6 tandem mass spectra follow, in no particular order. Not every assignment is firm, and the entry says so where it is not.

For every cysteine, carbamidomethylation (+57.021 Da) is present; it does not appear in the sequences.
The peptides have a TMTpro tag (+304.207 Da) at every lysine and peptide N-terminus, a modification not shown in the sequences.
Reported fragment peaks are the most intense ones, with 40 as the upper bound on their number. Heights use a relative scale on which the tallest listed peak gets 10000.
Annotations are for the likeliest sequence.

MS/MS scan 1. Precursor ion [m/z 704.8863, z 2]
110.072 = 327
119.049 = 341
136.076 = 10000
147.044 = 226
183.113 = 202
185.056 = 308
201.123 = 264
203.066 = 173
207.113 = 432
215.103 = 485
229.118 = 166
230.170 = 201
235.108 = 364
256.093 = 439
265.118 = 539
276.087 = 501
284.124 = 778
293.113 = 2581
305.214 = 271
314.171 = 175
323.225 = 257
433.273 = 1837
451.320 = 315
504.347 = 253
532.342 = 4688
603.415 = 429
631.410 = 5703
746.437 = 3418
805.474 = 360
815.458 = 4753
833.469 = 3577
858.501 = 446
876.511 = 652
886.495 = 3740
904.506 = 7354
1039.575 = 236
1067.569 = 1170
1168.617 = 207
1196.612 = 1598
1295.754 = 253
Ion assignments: -
Assignment: no confident match
Measured neutral mass: 1407.758 Da

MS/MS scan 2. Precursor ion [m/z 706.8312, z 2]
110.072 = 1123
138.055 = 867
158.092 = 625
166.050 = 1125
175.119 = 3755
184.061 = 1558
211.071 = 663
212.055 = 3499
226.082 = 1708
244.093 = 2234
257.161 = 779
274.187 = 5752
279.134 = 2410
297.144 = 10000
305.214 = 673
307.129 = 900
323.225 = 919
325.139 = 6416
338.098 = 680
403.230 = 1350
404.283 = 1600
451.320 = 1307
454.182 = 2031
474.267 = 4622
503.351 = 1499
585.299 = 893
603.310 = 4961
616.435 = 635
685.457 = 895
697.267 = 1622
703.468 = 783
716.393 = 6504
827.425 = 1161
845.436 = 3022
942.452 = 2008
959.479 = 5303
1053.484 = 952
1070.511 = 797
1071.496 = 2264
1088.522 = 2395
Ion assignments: -
Assignment: no peptide assigned
Measured neutral mass: 1411.648 Da

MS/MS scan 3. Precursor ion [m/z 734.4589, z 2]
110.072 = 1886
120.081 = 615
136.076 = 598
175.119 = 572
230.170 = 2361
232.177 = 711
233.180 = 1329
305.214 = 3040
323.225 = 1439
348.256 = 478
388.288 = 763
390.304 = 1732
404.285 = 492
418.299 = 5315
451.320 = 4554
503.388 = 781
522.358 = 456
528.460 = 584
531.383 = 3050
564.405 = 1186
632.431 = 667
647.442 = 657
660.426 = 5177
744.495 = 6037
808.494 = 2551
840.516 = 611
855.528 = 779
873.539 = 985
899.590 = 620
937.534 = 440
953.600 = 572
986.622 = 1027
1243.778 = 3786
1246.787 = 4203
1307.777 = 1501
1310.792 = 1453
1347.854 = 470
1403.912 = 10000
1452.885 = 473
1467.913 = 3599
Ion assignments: 451.320 y1 +K; 564.405 y2 +I; 808.494 y4 +PM[Oxidation]; 937.534 y5 +E; 418.299 b1 +L; 531.383 b2 +I; 660.426 b3 +E; 647.442 y3-CH4SO; 744.495 y4-CH4SO; 873.539 y5-CH4SO; 986.622 y6-CH4SO; 840.516 b5-CH4SO; 953.600 b6-CH4SO; 390.304 a1; 503.388 a2; 632.431 a3; 1467.913 prec; 305.214 whole tag
Assignment: LIEPM[Oxidation]IK (probable)
Modified residues: oxidation on M5
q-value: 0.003
Measured neutral mass: 1466.903 Da

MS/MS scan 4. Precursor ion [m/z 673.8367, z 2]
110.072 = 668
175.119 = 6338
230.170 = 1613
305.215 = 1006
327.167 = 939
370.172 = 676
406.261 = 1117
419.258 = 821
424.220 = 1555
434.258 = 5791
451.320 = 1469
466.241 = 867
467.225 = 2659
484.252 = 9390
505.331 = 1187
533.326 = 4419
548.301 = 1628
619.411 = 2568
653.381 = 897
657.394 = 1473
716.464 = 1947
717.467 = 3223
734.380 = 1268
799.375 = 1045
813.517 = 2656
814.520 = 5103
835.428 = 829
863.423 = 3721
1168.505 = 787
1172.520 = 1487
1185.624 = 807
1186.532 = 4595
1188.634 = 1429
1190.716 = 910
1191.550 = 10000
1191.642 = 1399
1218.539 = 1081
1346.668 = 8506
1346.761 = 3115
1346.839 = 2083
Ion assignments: 175.119 y1 +R; 484.252 y4 +PPD; 799.375 y6 +WE; 419.258 b1 +N; 548.301 b2 +E; 734.380 b3 +W; 863.423 b4 +E; 370.172 y3-NH3; 466.241 y4-H2O; 467.225 y4-NH3; 835.428 a4; 1346.668 prec; 305.215 whole tag
Assignment: NEWEPPDR (probable)
Modified residues: only the fixed ones
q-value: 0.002
Measured neutral mass: 1345.659 Da

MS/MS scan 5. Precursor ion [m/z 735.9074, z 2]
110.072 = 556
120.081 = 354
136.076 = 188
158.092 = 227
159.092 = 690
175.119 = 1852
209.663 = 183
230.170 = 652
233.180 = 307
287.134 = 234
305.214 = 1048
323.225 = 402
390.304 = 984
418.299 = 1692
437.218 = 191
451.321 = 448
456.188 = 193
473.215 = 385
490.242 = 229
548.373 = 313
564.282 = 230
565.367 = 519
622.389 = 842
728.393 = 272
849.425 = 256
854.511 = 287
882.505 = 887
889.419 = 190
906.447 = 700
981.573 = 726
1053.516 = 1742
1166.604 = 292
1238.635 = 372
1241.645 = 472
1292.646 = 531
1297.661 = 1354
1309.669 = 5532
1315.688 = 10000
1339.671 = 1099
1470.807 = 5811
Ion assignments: 175.119 y1 +R; 490.242 y3 +WE; 849.425 y6 +PYV; 906.447 y7 +G; 1053.516 y8 +F; 418.299 b1 +I; 565.367 b2 +F; 622.389 b3 +G; 882.505 b5 +PY; 981.573 b6 +V; 158.092 y1-NH3; 287.134 y2-NH3; 473.215 y3-NH3; 889.419 y7-NH3; 390.304 a1; 854.511 a5; 1470.807 prec; 120.081 F immonium; 136.076 Y immonium; 159.092 W immonium; 305.214 whole tag
Assignment: IFGPYVWER (confident)
Modified residues: only the fixed ones
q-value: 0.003
Measured neutral mass: 1469.800 Da

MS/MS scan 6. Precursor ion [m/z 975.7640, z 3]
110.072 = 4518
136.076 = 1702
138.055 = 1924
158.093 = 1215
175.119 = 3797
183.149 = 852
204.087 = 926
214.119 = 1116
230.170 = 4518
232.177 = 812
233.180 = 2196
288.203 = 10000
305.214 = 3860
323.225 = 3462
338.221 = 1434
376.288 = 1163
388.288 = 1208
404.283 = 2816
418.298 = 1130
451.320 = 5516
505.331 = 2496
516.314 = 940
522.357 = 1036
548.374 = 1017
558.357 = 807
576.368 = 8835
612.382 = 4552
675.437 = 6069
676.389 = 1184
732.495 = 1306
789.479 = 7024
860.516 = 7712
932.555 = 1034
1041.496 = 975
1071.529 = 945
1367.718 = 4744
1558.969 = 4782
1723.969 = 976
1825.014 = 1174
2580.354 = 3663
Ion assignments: -
Assignment: unidentified
Measured neutral mass: 2924.270 Da

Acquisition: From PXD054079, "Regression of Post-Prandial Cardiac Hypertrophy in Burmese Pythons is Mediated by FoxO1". The sample analysed here came from Python bivittatus. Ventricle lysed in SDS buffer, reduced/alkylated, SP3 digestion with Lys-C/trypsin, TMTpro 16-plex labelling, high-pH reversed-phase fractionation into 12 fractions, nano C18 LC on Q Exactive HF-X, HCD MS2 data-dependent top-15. Digestion was done with trypsin. For these measurements the instrument was Q Exactive HF-X. Charge deconvolution was applied to those fragments whose charge was readable.